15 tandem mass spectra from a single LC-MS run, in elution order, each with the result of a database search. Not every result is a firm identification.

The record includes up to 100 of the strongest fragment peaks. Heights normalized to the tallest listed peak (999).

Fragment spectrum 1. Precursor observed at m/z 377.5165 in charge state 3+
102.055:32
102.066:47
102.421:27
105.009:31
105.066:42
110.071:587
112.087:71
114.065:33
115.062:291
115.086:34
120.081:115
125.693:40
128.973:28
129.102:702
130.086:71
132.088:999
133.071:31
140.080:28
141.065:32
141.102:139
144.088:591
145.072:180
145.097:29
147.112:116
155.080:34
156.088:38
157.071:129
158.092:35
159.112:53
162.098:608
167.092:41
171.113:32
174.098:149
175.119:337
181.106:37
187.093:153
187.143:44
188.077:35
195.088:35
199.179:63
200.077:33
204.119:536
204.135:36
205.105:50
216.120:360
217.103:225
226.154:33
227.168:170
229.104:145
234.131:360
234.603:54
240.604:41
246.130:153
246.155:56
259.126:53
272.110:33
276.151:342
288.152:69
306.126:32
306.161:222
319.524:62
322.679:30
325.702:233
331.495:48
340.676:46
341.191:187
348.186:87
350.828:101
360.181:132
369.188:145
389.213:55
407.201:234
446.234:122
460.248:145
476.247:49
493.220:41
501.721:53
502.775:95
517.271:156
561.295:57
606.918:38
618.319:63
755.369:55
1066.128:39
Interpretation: KSC(+57.02)H(+57.02)TAVDR
Estimated confidence: unlikely, 25%
Lower-ranked matches: KSC(+57.02)HTAVD(+57.02)R (unlikely, 15%)
Same sequence; the site is what is uncertain.
Neutral mass: 1129.528 Da
Peak identities under the best match: 110.071 -> imm. H, 112.087 -> imm. R-17, 158.092 -> y1-17, 175.119 -> y1, 369.188 -> y6-18^2+, 389.213 -> y3, 460.248 -> y4, 501.721 -> y8^2+, 561.295 -> y5, 755.369 -> y6

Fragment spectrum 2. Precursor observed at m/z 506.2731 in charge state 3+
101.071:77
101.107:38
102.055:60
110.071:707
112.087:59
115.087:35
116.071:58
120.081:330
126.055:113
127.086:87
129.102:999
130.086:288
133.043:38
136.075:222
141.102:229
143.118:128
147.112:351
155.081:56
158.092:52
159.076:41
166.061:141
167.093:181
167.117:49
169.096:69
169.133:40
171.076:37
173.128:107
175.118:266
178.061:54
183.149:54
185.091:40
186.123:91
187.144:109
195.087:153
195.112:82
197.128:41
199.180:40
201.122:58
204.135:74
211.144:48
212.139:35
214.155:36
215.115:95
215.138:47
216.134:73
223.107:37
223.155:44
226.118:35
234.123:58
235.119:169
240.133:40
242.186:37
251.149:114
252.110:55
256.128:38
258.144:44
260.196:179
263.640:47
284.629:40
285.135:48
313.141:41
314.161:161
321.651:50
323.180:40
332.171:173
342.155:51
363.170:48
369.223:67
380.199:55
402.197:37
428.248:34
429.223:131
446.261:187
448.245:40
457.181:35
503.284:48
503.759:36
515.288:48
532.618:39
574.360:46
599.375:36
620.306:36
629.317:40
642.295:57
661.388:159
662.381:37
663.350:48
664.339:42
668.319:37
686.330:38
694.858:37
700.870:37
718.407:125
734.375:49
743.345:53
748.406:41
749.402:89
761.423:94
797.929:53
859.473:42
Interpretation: KGH(+57.02)FDTLSKGELK
Estimated confidence: possible, 40%
Lower-ranked matches: K(+57.02)GHFDTLSKGELK (unlikely, 15%); (+57.02)-KGHFDTLSKGELK (unlikely, 10%); KGHFD(+57.02)TLSKGELK (unlikely, 10%)
Same sequence; the site is what is uncertain.
Neutral mass: 1515.797 Da
Peak identities under the best match: 101.107 -> a1, 102.055 -> imm. E, 110.071 -> imm. H, 120.081 -> imm. F, 129.102 -> y1-18, 130.086 -> y1-17, 147.112 -> y1, 169.096 -> b2-17, 186.123 -> b2, 242.186 -> y2-18, 260.196 -> y2, 313.141 -> b5-17^2+, 321.651 -> b5^2+, 363.170 -> b6-18^2+, 380.199 -> b3, 402.197 -> internal-SKGE, 428.248 -> y4-18, 446.261 -> y4, 457.181 -> internal-H(+57.02)FD, 574.360 -> y5, 620.306 -> b11-18^2+, 629.317 -> b11^2+, 642.295 -> b5, 661.388 -> y6, 694.858 -> y12^2+, 743.345 -> b6

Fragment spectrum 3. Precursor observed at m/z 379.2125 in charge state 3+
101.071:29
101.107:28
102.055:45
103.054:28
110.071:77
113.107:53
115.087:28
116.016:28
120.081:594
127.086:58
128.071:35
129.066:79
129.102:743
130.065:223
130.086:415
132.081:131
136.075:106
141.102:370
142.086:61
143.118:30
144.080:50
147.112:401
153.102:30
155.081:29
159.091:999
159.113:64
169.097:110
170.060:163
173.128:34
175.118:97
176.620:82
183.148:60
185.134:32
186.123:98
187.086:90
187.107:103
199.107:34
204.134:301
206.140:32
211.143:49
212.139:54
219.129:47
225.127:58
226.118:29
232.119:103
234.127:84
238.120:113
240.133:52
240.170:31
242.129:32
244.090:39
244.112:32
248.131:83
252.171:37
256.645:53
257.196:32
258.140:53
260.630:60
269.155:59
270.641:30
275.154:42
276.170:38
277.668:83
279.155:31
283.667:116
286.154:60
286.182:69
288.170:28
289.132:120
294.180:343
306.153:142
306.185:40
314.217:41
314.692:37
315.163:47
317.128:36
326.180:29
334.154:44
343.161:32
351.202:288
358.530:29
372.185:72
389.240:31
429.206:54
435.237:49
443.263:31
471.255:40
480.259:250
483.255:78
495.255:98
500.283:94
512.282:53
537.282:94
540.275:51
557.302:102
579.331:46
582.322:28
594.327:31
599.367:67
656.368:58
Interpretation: K(+57.02)KGADVWFK
Estimated confidence: unlikely, 30%
Lower-ranked matches: KKGAD(+57.02)VWFK (unlikely, 20%); (+57.02)-KKGADVWFK (unlikely, 20%)
Same sequence; the site is what is uncertain.
Neutral mass: 1134.616 Da
Peak identities under the best match: 101.107 -> imm. K, 120.081 -> imm. F, 129.102 -> y1-18, 130.086 -> y1-17, 147.112 -> y1, 159.091 -> imm. W, 186.123 -> b3^2+, 232.119 -> y3-17^2+, 244.090 -> internal-GAD, 270.641 -> b5-17^2+, 276.170 -> y2-18, 279.155 -> b5^2+, 294.180 -> y2, 314.217 -> b2, 343.161 -> internal-GADV, 372.185 -> internal-KGAD, 480.259 -> y3, 540.275 -> b5-17, 557.302 -> b5, 579.331 -> y4, 656.368 -> b6

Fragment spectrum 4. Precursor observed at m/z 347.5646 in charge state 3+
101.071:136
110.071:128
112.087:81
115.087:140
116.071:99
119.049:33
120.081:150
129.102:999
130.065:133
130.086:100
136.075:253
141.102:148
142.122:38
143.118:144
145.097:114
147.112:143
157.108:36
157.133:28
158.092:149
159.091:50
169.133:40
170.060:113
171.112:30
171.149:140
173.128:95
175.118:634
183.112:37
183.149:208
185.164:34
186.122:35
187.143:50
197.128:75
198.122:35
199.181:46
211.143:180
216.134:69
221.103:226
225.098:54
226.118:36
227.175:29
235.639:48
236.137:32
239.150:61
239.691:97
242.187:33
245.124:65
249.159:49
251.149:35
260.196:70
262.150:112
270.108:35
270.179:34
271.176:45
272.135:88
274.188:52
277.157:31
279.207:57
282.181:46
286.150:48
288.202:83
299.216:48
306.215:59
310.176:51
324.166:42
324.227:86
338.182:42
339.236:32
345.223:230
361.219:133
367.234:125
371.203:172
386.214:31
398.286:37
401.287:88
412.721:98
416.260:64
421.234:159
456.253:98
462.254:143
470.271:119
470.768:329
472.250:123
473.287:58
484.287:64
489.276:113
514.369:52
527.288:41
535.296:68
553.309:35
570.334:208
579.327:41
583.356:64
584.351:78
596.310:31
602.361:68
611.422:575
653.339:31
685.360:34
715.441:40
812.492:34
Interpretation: LIKDGLIIR
Estimated confidence: possible, 45%
Lower-ranked matches: (+57.02)-QGKVIIVVK (unlikely, 15%)
Neutral mass: 1039.672 Da
Peak identities under the best match: 112.087 -> imm. R-17, 157.108 -> y1-18, 158.092 -> y1-17, 169.133 -> b3-18^2+, 175.118 -> y1, 199.181 -> a2, 227.175 -> b2, 271.176 -> y2-17, 288.202 -> y2, 401.287 -> y3, 514.369 -> y4

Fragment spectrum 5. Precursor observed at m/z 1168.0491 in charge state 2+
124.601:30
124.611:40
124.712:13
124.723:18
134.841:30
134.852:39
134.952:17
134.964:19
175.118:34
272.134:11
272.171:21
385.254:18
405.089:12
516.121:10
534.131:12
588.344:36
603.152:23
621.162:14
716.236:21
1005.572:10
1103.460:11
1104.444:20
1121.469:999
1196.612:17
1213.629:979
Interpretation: not identified
Neutral mass: 2334.084 Da

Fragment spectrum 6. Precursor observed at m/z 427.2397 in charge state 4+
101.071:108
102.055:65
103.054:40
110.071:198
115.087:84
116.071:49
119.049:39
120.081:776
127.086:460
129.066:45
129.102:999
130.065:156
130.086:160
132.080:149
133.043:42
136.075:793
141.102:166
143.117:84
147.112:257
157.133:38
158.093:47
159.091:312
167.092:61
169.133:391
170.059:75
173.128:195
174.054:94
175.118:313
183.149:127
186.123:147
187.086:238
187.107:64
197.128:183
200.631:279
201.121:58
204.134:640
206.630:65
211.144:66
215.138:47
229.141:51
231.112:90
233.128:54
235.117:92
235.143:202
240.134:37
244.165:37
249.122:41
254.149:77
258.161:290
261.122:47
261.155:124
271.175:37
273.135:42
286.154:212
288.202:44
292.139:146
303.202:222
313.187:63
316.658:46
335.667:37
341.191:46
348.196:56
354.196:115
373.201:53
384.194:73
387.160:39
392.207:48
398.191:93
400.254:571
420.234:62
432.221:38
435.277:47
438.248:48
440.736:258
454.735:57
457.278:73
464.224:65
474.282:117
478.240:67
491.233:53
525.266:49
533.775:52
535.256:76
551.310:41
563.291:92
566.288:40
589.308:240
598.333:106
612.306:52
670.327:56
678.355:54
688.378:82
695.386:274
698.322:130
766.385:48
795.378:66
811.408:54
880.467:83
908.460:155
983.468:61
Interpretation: VWPH(+57.02)KDYPLIPVGK
Estimated confidence: unlikely, 25%
Lower-ranked matches: VWPHK(+57.02)DYPLIPVGK (unlikely, 5%); VWPHKD(+57.02)YPLIPVGK (unlikely, 5%)
Same sequence; the site is what is uncertain.
Neutral mass: 1704.930 Da
Peak identities under the best match: 110.071 -> imm. H, 129.102 -> y1-18, 130.086 -> y1-17, 136.075 -> imm. Y, 147.112 -> y1, 159.091 -> imm. W, 186.123 -> y2-18, 187.107 -> y2-17, 200.631 -> y4^2+, 204.134 -> y2, 254.149 -> internal-PVG, 258.161 -> a2, 286.154 -> b2, 303.202 -> y3, 400.254 -> y4, 420.234 -> internal-PH(+57.02)K, 698.322 -> internal-PH(+57.02)KDY, 795.378 -> internal-PH(+57.02)KDYP, 983.468 -> b7

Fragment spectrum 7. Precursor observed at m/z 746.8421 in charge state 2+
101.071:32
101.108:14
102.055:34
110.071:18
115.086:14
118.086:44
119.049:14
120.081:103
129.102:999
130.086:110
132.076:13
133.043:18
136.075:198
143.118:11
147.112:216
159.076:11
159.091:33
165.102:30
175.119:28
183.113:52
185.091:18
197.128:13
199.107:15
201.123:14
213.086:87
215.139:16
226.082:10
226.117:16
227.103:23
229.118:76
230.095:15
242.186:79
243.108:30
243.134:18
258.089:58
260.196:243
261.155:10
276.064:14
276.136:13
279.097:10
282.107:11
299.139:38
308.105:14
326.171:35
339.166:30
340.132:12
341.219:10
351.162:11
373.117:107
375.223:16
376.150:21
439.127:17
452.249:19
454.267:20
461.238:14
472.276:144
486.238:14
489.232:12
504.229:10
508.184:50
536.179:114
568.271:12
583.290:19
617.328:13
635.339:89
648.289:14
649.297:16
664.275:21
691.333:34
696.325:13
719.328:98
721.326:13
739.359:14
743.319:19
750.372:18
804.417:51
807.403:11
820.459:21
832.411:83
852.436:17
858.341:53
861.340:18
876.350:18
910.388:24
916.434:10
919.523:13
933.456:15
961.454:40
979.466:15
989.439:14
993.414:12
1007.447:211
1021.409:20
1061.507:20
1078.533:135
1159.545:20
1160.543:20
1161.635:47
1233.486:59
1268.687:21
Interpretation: C(+39.99)TLKPC(+57.02)DYPDIK
Estimated confidence: likely, 70%
Neutral mass: 1491.670 Da
Peak identities: 101.108 -> imm. K, 129.102 -> y1-18, 130.086 -> y1-17, 133.043 -> imm. C(cam), 136.075 -> imm. Y, 147.112 -> y1, 242.186 -> y2-18, 260.196 -> y2, 326.171 -> internal-PDI, 340.132 -> b3-18, 373.117 -> internal-PC(+57.02)D, 375.223 -> y3, 376.150 -> internal-DYP, 439.127 -> internal-C(+57.02)DY, 454.267 -> y4-18, 472.276 -> y4, 486.238 -> b4, 489.232 -> internal-YPDI, 504.229 -> y8^2+, 536.179 -> internal-PC(+57.02)DY, 568.271 -> y9^2+, 583.290 -> b5, 617.328 -> y5-18, 635.339 -> y5, 743.319 -> b6, 750.372 -> y6, 858.341 -> b7, 910.388 -> y7, 989.439 -> y8-18, 993.414 -> a8, 1007.447 -> y8, 1021.409 -> b8, 1233.486 -> b10

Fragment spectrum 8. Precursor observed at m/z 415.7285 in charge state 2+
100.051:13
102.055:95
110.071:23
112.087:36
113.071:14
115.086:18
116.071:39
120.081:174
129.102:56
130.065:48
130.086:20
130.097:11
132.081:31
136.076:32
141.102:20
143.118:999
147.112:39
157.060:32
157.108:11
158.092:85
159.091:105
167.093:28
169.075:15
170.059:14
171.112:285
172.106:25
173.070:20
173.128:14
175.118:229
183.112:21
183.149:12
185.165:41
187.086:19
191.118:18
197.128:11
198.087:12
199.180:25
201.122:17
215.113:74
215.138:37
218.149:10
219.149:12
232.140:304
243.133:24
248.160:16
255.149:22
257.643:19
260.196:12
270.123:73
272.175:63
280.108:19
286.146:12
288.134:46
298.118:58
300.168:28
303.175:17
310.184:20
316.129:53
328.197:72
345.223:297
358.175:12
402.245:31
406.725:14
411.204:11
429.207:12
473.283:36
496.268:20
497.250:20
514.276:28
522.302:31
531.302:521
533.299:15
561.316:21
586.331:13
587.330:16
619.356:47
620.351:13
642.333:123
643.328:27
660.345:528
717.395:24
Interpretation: GLEWLGR
Estimated confidence: likely, 80%
Neutral mass: 829.442 Da
Peak identities: 102.055 -> imm. E, 112.087 -> imm. R-17, 143.118 -> a2, 157.108 -> y1-18, 158.092 -> y1-17, 159.091 -> imm. W, 171.112 -> b2, 175.118 -> y1, 215.113 -> y2-17, 215.138 -> internal-LE-28, 232.140 -> y2, 243.133 -> internal-LE, 257.643 -> y4-17^2+, 272.175 -> internal-WL-28, 288.134 -> internal-EW-28, 298.118 -> internal-EW-18, 300.168 -> internal-WL, 316.129 -> internal-EW, 328.197 -> y3-17, 345.223 -> y3, 406.725 -> precursor-18^2+, 514.276 -> y4-17, 531.302 -> y4, 642.333 -> y5-18, 660.345 -> y5

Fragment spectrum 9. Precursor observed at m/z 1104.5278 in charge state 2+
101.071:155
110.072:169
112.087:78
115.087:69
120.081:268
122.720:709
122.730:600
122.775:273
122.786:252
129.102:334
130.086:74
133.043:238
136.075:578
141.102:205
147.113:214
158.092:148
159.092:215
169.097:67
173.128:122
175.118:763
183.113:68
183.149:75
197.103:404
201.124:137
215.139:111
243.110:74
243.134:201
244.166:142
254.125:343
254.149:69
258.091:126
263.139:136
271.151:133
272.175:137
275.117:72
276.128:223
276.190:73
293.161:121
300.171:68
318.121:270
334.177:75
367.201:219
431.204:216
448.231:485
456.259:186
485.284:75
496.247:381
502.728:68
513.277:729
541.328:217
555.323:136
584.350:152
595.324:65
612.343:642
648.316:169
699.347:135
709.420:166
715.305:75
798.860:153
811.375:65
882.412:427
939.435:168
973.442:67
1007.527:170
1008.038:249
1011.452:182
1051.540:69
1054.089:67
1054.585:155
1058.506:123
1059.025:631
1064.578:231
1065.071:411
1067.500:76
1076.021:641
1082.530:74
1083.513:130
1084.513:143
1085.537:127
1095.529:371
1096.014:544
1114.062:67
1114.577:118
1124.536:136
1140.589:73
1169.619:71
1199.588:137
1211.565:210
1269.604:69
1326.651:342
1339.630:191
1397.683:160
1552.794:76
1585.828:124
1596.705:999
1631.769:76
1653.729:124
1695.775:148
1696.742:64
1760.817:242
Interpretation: (+57.02)-GRLEVPC(+57.02)QSLEAYAELC(+57.02)R
Estimated confidence: likely, 75%
Neutral mass: 2207.041 Da
Peak identities: 101.071 -> imm. Q, 112.087 -> imm. R-17, 133.043 -> imm. C(cam), 136.075 -> imm. Y, 158.092 -> y1-17, 173.128 -> internal-SL-28, 175.118 -> y1, 183.113 -> internal-SL-18, 201.124 -> internal-SL, 215.139 -> internal-LE-28, 243.134 -> internal-LE, 254.125 -> b2-17, 258.091 -> internal-PC(+57.02), 271.151 -> b2, 318.121 -> y2-17, 431.204 -> y3-17, 448.231 -> y3, 485.284 -> a4, 496.247 -> b4-17, 513.277 -> b4, 584.350 -> a5, 595.324 -> b5-17, 612.343 -> b5, 648.316 -> y5, 699.347 -> b12^2+, 715.305 -> internal-PC(+57.02)QSLE, 798.860 -> y13^2+, 811.375 -> y6, 882.412 -> y7, 1011.452 -> y8, 1067.500 -> b9-17, 1084.513 -> b9, 1095.529 -> precursor-18^2+, 1096.014 -> precursor-17^2+, 1124.536 -> y9, 1211.565 -> y10, 1326.651 -> b11, 1339.630 -> y11, 1397.683 -> b12, 1596.705 -> y13, 1631.769 -> b14, 1695.775 -> y14, 1760.817 -> b15

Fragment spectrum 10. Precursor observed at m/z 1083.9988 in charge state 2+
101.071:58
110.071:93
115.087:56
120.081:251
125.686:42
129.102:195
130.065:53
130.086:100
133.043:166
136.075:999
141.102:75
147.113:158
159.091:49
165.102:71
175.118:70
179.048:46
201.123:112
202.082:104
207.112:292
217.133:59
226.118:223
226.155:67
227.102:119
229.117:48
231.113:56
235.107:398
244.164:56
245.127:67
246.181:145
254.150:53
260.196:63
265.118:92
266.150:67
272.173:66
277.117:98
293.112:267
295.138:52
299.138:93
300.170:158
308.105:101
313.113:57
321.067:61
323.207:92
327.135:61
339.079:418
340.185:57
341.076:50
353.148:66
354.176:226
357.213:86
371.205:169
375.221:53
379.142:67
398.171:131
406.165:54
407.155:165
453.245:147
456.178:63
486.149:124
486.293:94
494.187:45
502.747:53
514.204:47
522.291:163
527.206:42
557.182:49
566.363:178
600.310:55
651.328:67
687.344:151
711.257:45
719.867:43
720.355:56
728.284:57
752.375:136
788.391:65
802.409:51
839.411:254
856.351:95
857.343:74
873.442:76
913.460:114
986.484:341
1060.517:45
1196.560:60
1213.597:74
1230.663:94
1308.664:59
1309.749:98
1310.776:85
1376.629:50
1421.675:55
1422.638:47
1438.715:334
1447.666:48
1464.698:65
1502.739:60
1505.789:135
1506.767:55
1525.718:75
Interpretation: AYYENSPQQVFSTEFEVK via the M+1 peak
Estimated confidence: likely, 70%
Lower-ranked matches: AYYEN(+0.98)SPQQVFSTEFEVK (unlikely, 20%)
Protein's organism: Homo sapiens; Neutral mass: 2165.983 Da (M+1 peak)
Peak identities under the best match: 101.071 -> imm. Q, 120.081 -> imm. F, 129.102 -> y1-18, 130.086 -> y1-17, 136.075 -> imm. Y, 147.113 -> y1, 207.112 -> a2, 235.107 -> b2, 246.181 -> y2, 354.176 -> internal-PQQ, 357.213 -> y3-18, 375.221 -> y3, 398.171 -> b3, 407.155 -> internal-YEN, 453.245 -> internal-PQQV, 456.178 -> internal-YYE, 494.187 -> internal-YENS, 522.291 -> y4, 527.206 -> b4, 600.310 -> internal-PQQVF, 651.328 -> y5, 687.344 -> internal-PQQVFS, 711.257 -> b6-17, 719.867 -> y12^2+, 728.284 -> b6, 752.375 -> y6, 839.411 -> y7, 986.484 -> y8, 1196.560 -> y10-17, 1213.597 -> y10, 1421.675 -> y12-17, 1438.715 -> y12

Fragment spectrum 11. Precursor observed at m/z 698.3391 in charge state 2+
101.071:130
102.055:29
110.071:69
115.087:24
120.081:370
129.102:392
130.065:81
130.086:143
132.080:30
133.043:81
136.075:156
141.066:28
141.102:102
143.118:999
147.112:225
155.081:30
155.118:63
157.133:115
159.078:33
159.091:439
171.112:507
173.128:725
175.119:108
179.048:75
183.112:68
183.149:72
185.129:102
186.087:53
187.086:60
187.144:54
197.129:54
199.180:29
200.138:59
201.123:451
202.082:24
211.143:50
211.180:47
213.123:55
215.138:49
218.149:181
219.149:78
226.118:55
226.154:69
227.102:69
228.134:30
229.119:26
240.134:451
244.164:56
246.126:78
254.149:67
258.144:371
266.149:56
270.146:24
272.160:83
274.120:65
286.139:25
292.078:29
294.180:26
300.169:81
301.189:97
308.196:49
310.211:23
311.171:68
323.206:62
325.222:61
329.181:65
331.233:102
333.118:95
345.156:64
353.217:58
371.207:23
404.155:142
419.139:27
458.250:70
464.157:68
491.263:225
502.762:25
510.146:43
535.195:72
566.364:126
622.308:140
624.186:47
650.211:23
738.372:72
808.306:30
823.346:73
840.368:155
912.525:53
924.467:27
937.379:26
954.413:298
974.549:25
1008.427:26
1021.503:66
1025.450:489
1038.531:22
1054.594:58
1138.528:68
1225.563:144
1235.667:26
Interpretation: GISLANW(+31.99)MC(+57.02)LAK
Estimated confidence: probable, 90%
Elemental formula: C60H98N16O18S2; Cleavages seen: 10 of 11; Protein's organism: Homo sapiens; Neutral mass: 1394.664 Da
Peak identities: 129.102 -> y1-18, 130.086 -> y1-17, 133.043 -> imm. C(cam), 143.118 -> a2, 147.112 -> y1, 157.133 -> internal-LA-28, 159.091 -> imm. W, 171.112 -> b2, 185.129 -> internal-LA, 186.087 -> internal-AN, 200.138 -> y2-18, 201.123 -> y2-17, 218.149 -> y2, 240.134 -> b3-18, 246.126 -> internal-C(+57.02)L-28, 254.149 -> internal-SLA-18, 258.144 -> b3, 272.160 -> internal-SLA, 274.120 -> internal-C(+57.02)L, 292.078 -> internal-MC(+57.02), 331.233 -> y3, 333.118 -> internal-NW(+31.99), 345.156 -> internal-C(+57.02)LA, 353.217 -> b4-18, 404.155 -> internal-ANW(+31.99), 464.157 -> internal-NW(+31.99)M, 491.263 -> y4, 510.146 -> internal-W(+31.99)MC(+57.02), 535.195 -> internal-ANW(+31.99)M, 622.308 -> y5, 624.186 -> internal-NW(+31.99)MC(+57.02), 823.346 -> y6-17, 840.368 -> y6, 937.379 -> y7-17, 954.413 -> y7, 1008.427 -> y8-17, 1025.450 -> y8, 1138.528 -> y9, 1225.563 -> y10

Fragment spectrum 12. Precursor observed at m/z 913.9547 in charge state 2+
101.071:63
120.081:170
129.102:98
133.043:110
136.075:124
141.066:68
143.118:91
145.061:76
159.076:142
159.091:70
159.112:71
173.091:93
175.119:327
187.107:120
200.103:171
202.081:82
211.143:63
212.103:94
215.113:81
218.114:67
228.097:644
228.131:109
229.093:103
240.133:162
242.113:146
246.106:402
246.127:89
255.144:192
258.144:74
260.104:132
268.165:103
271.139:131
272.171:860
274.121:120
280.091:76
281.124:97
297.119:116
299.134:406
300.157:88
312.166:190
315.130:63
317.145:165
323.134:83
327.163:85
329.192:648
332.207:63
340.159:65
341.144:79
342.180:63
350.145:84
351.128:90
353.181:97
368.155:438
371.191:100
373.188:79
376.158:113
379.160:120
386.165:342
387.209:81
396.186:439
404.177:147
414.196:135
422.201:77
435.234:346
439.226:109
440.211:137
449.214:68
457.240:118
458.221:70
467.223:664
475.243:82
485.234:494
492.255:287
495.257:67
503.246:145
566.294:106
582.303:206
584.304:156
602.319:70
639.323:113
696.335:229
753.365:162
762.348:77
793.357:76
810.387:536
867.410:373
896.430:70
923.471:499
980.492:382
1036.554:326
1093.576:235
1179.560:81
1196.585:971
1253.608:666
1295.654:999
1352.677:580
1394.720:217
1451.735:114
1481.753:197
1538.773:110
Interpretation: VAGQM(+15.99)LHGGGSRLNSGNR
Estimated confidence: possible, 50%
Neutral mass: 1825.895 Da
Peak identities: 101.071 -> imm. Q, 143.118 -> a2, 175.119 -> y1, 228.131 -> b3, 439.226 -> b5-64, 753.365 -> b7, 793.357 -> b8-17, 810.387 -> b8, 867.410 -> b9, 1394.720 -> b14, 1481.753 -> b15, 1538.773 -> b16

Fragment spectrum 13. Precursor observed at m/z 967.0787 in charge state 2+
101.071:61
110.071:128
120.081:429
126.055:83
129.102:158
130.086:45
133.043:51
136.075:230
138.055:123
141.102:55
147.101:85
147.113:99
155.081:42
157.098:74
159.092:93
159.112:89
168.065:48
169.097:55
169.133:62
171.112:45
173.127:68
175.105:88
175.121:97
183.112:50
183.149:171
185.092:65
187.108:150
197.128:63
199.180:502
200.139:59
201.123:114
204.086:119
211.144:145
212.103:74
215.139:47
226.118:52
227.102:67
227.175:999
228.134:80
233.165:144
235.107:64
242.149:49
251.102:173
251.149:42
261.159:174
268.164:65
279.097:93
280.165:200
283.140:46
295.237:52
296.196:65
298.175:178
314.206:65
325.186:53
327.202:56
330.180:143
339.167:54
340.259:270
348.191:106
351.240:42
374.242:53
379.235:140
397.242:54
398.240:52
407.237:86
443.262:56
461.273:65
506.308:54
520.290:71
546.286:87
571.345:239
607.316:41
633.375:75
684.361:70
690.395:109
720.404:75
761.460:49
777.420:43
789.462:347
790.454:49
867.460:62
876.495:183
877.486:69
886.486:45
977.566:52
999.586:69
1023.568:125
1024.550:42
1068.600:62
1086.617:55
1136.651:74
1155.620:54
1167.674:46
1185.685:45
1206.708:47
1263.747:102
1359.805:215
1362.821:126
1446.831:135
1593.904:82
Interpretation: LLLFSPSVVHLGVPLSVGV
Estimated confidence: confident, 99%
Elemental formula: C93H153N21O23; Cleavages seen: 9 of 18; Neutral mass: 1932.143 Da
Peak identities: 110.071 -> imm. H, 120.081 -> imm. F, 157.098 -> y2-18, 175.105 -> y2, 199.180 -> a2, 227.175 -> b2, 280.165 -> internal-PLS-18, 298.175 -> internal-PLS, 330.180 -> internal-LFS-18, 340.259 -> b3, 348.191 -> internal-LFS, 374.242 -> internal-LLF, 397.242 -> internal-VPLS, 407.237 -> internal-VHLG, 461.273 -> internal-LLFS, 520.290 -> internal-PSVVH, 571.345 -> y6, 633.375 -> internal-PSVVHL, 977.566 -> y10, 1206.708 -> b11, 1263.747 -> b12, 1359.805 -> y14, 1362.821 -> b13, 1446.831 -> y15, 1593.904 -> y16

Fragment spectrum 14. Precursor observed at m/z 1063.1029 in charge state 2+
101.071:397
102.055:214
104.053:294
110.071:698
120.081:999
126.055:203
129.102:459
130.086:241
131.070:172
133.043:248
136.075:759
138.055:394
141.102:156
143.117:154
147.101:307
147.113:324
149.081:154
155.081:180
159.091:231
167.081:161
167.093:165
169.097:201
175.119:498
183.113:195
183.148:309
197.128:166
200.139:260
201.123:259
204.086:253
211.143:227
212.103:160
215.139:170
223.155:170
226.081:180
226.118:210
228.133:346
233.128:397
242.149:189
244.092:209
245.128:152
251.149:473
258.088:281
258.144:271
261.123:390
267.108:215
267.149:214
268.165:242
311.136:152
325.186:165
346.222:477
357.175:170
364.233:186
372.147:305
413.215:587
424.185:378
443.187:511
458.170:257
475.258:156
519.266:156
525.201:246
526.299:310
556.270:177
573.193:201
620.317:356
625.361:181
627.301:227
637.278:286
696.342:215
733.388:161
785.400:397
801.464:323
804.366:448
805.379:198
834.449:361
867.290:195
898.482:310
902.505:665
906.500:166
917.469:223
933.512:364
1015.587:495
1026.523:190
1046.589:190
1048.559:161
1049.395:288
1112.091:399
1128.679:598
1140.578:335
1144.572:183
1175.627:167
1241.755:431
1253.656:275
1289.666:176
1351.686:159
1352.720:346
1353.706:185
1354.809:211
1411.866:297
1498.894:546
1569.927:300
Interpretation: NEQALASGLILITGGIVATAGR
Estimated confidence: confident, 99%
Elemental formula: C92H161N27O30; Cleavages seen: 13 of 21; Protein's organism: Homo sapiens; Neutral mass: 2124.191 Da
Peak identities: 101.071 -> imm. Q, 102.055 -> imm. E, 175.119 -> y1, 226.081 -> b2-18, 228.133 -> internal-GGI, 244.092 -> b2, 258.144 -> internal-SGL, 372.147 -> b3, 443.187 -> b4, 475.258 -> y5, 556.270 -> b5, 627.301 -> b6, 801.464 -> y9, 902.505 -> y10, 1015.587 -> y11, 1128.679 -> y12, 1241.755 -> y13, 1411.866 -> y15, 1498.894 -> y16, 1569.927 -> y17

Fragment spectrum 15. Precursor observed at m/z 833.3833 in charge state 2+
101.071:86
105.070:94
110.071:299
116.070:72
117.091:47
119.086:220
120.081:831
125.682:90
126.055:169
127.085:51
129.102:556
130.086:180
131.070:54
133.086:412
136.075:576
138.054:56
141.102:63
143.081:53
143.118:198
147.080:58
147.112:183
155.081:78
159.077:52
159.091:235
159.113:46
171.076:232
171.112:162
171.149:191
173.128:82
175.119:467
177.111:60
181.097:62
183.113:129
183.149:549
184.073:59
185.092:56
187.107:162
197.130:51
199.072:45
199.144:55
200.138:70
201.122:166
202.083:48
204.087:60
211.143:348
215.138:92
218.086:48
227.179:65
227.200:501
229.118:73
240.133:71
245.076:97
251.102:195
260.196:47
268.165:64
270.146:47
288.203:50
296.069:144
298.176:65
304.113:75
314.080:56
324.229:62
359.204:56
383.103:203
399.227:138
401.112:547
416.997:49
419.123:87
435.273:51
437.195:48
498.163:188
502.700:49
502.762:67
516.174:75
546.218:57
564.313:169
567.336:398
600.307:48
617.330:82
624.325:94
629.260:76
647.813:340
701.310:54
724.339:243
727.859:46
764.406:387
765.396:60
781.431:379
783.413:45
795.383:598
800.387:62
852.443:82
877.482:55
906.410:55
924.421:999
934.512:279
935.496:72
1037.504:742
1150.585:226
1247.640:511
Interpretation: C(+39.99)STSPLLEAC(+57.02)EFLR
Estimated confidence: likely, 70%
Neutral mass: 1664.752 Da
Peak identities: 120.081 -> imm. F, 175.119 -> y1, 288.203 -> y2, 298.176 -> internal-SPL, 314.080 -> b3-18, 324.229 -> internal-PLL, 401.112 -> b4-18, 419.123 -> b4, 435.273 -> y3, 498.163 -> b5-18, 516.174 -> b5, 564.313 -> y4, 624.325 -> y10^2+, 629.260 -> b6, 724.339 -> y5, 795.383 -> y6, 906.410 -> y7-18, 924.421 -> y7, 1037.504 -> y8, 1150.585 -> y9, 1247.640 -> y10

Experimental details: Species in the dataset: Mycobacterium tuberculosis and Homo sapiens. The sample: extract: FASP tryptic digest. Enzymatic digestion was performed using trypsin. The instrument was Q Exactive, and the fragmentation method was HCD.